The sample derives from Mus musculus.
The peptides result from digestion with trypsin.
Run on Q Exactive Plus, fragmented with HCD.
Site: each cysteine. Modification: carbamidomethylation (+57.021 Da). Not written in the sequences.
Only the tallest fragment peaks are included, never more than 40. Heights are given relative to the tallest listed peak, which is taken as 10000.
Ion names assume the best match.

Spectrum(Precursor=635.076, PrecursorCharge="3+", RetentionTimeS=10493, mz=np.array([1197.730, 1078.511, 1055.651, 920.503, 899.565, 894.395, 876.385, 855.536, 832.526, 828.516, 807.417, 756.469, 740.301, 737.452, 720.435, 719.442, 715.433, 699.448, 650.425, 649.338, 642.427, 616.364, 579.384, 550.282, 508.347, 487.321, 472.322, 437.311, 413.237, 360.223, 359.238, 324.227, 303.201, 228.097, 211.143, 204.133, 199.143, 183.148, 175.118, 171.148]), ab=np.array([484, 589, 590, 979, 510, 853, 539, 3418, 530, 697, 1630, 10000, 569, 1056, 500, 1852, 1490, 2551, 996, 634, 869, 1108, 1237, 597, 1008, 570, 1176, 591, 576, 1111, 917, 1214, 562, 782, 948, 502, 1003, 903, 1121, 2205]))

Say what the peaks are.
y(1)+ +R = 175.118, y(3)+ +AL = 359.238, y(4)+ +I = 472.322, y(6)+ +GL = 642.427, y(7)+ +G = 699.448, y(8)+ +G = 756.469, y(9)+ +V = 855.536, y(11)+ +SL = 1055.651, y(13)+ +AA = 1197.730, b(2)+ +VV = 199.143, a(2)+ = 171.148, PI-CO internal = 183.148, PI internal = 211.143, PIL internal = 324.227, PILL internal = 437.311, PILLA internal = 508.347, PILLAA internal = 579.384

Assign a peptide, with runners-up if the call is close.
VVPILLAAASLVGGGLIALR
Match confidence: 0.99
Probably mixed in: GPGTSFEFALAIVEALVGK, charge 3, m/z 636.02; its peaks: y(2)+ = 204.133, y(3)+ = 303.201, y(5)+ = 487.321, y(6)+ = 616.364, y(7)+ = 715.433, y(8)+ = 828.516, b(9)+ = 894.395, b(11)+ = 1078.511